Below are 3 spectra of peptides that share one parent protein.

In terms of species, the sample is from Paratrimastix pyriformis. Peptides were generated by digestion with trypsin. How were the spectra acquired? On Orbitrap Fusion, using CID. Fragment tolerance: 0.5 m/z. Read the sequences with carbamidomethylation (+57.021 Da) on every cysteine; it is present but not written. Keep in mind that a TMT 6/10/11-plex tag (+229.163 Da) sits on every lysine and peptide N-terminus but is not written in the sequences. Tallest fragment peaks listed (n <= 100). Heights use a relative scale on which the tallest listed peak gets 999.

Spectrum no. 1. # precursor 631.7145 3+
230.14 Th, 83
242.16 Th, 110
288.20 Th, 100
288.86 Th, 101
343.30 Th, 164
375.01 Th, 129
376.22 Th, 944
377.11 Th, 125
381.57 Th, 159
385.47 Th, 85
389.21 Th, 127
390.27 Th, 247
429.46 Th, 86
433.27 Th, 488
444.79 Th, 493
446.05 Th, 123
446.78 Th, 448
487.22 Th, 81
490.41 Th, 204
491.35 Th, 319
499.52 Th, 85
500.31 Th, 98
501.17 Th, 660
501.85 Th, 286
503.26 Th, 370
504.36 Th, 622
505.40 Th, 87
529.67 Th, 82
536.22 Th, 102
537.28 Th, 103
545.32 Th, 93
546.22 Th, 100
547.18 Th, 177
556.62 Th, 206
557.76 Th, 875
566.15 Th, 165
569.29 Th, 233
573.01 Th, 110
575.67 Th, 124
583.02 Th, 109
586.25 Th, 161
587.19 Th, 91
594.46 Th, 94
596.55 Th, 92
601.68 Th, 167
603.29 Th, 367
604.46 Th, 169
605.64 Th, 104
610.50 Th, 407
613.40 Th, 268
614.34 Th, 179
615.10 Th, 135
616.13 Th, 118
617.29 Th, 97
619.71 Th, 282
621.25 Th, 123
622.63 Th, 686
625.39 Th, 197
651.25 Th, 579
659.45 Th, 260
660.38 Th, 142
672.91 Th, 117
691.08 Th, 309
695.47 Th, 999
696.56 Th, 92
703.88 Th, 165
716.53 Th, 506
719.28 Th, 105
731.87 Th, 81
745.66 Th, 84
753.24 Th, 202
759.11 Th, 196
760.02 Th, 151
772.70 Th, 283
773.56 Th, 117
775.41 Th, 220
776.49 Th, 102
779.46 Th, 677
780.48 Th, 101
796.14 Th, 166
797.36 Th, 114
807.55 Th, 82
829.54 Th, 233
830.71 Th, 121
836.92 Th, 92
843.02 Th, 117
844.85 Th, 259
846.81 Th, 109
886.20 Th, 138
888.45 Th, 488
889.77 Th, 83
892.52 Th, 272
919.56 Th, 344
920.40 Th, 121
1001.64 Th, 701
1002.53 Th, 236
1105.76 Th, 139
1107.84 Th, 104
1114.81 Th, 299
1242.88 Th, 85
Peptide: AFLDVIIIQM(+15.99)QK
Probability correct: 99%
Peak assignments:
376.22: y1
377.11: y1 13C
444.79: b6++
446.78: y5++
501.17: b7++
503.26: y6++
504.36: y2
505.40: y2 13C
557.76: b8++
651.25: y3
695.47: b10++
775.41: b5
776.49: b5 13C
779.46: y4
780.48: y4 13C
888.45: b6
892.52: y5
1001.64: b7
1002.53: b7 13C
1114.81: b8

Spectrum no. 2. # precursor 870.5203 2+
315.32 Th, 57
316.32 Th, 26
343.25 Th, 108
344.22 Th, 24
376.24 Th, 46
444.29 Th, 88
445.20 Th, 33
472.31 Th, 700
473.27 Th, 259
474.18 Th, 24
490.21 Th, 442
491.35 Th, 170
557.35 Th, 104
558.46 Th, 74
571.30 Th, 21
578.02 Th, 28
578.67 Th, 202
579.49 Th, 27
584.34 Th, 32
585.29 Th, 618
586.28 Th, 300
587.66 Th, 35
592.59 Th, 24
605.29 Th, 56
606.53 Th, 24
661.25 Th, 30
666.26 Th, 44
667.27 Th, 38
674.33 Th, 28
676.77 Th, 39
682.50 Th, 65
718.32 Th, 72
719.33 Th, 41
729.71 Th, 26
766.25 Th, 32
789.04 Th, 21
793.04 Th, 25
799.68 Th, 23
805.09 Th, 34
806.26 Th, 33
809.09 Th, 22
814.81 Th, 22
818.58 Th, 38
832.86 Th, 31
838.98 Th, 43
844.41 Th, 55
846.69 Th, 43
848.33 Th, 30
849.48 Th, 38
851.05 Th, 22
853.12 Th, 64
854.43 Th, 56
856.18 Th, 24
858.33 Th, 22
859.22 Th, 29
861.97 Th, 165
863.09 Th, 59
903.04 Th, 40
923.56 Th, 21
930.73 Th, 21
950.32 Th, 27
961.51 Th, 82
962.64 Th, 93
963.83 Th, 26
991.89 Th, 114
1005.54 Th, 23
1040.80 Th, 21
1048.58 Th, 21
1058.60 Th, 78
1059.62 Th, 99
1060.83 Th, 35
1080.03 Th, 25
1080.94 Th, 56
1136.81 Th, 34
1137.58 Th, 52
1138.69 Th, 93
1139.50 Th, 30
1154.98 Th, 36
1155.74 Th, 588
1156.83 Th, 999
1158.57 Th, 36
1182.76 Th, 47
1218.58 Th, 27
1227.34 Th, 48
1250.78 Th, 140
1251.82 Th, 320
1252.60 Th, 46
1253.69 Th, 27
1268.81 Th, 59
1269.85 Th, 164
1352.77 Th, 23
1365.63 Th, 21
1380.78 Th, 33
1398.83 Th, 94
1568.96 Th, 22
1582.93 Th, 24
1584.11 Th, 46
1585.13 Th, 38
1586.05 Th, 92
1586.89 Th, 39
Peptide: LELPPGSVLDNK
Probability correct: 99%
Peak assignments:
315.32: a1
343.25: b1
376.24: y1
444.29: a2
472.31: b2
473.27: b2 13C
490.21: y2
491.35: y2 13C
557.35: a3
578.67: y9++
585.29: b3
586.28: b3 13C
605.29: y3
682.50: b4
718.32: y4
719.33: y4 13C
818.58: b6-H2O
923.56: b7
961.51: y7
1058.60: y8
1137.58: y9-H2O
1138.69: y9-NH3
1139.50: y9-NH3 13C
1155.74: y9
1250.78: b10
1268.81: y10
1380.78: y11-NH3

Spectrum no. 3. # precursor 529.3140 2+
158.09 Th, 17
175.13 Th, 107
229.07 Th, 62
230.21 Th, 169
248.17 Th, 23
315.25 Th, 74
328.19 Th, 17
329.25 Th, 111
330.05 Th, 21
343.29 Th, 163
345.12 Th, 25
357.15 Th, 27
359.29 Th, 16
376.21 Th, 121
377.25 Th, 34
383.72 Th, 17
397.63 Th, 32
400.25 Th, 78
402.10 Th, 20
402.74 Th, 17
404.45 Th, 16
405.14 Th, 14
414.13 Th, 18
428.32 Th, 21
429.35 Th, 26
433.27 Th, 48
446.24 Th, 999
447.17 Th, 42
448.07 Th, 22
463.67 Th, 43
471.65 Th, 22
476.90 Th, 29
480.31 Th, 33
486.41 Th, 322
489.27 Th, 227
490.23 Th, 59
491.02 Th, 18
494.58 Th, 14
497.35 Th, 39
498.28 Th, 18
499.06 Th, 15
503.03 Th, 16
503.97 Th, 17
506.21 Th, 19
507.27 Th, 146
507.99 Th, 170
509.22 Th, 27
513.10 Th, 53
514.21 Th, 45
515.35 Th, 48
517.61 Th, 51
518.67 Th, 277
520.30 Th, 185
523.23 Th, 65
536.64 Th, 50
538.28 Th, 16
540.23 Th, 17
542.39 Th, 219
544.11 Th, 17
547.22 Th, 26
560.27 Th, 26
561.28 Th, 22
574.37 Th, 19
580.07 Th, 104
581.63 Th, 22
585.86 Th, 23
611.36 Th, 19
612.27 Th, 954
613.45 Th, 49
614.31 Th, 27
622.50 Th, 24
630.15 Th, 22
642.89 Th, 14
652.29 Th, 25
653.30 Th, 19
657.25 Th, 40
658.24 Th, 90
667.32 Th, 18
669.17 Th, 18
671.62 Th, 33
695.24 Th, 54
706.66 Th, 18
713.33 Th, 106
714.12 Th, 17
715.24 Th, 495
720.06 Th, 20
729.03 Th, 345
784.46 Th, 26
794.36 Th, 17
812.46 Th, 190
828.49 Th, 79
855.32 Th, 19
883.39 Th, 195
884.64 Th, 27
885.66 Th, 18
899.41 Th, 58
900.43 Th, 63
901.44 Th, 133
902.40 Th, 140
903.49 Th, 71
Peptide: LGPDTVAR
Probability correct: 99%
Peak assignments:
175.13: y1
229.07: y2-NH3
315.25: a1
343.29: b1
345.12: y3
400.25: b2
446.24: y4
447.17: y4 13C
497.35: b3
498.28: b3 13C
520.30: p-H2O++
612.27: b4
613.45: b4 13C
658.24: y6
713.33: b5
715.24: y7
784.46: a6
812.46: b6
883.39: b7

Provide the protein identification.
UTP--glucose-1-phosphate uridylyltransferase (PAPYR_4416, A0ABQ8UMH6).

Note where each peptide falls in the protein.
AFLDVIIIQMQK (105-116), LELPPGSVLDNK (445-456), LGPDTVAR (928-935).

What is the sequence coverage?
32 out of 969 residues (3%).